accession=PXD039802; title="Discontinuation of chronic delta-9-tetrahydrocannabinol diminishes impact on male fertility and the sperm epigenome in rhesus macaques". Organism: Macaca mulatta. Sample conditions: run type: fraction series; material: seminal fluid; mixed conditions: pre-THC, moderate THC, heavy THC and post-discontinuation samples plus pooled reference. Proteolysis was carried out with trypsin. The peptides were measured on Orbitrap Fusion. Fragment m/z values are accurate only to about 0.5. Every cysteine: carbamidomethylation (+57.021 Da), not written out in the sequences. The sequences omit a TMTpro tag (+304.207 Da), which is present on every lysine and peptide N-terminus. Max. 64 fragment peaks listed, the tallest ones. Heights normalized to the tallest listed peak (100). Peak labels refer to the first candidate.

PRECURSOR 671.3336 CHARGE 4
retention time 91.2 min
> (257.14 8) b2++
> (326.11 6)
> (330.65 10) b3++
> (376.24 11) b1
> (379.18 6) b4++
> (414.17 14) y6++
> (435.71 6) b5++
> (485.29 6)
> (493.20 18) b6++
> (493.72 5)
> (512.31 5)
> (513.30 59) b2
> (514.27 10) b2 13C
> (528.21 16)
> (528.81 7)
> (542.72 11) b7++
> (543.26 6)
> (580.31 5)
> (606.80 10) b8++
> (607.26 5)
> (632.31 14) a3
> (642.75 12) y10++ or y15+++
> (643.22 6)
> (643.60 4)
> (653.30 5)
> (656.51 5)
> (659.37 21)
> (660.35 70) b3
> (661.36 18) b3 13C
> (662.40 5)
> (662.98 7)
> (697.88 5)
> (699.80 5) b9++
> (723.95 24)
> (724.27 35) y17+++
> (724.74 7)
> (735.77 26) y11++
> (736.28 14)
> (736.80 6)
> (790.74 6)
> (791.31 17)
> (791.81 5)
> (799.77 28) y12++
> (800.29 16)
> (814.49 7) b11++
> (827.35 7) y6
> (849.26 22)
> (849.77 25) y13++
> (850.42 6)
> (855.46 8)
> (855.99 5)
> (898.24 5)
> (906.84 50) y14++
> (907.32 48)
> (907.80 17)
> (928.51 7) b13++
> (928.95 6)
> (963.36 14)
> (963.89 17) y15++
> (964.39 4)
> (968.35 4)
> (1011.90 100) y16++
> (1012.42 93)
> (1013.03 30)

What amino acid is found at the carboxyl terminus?
That is arginine (R).

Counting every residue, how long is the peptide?
It contains 19 residues.

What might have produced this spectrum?
1) AHFPLDVQWNDLDYMDSRR 99%

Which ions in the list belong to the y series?
y6, y11, y12, y13, y14, y15, y16 and y17.

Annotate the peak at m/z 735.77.
At m/z 735.77 the ion is y11++, which denotes the last 11 residues (WNDLDYMDSRR), charge 2+.